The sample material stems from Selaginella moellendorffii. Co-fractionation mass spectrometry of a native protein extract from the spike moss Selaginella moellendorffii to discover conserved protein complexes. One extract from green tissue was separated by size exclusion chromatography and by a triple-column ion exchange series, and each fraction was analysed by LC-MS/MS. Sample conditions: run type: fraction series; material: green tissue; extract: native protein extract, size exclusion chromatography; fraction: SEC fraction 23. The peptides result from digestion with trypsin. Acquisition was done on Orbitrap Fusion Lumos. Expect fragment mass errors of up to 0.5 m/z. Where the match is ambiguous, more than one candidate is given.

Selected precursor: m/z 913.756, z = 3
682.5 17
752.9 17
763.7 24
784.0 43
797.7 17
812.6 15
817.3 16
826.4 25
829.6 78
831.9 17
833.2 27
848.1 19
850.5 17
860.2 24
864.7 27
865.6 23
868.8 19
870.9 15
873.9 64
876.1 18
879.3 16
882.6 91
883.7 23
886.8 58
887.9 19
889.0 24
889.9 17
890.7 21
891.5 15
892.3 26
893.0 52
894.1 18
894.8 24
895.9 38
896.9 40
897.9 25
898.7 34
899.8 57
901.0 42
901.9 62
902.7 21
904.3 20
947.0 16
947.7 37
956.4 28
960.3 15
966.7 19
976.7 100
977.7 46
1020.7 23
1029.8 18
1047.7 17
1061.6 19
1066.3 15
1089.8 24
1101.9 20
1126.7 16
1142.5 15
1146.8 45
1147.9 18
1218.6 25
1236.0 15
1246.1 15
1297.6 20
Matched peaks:
ion	m/z
y6	682.5
y7 +F	829.6
y8 +F	976.7
y9 +L	1089.8
y10 +G	1146.8
b14++	797.7
b15++ +G	826.4
b16++ +L	882.6
b18++ +FF	1029.8
y10 M+1	1147.9
What it could be:
- KIETQEGQSYADENGLFFM[+15.9949]ETSAK | 90%
Modified residues: oxidation on M19 | Formula: C118H179N29O44S | Calculated monoisotopic mass: 2738.2381 Da | Intensity explained: 24% | Cleavages seen: 5 of 23 | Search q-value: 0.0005 | Order not fixed by the main ion series: K1-N14, M19-K24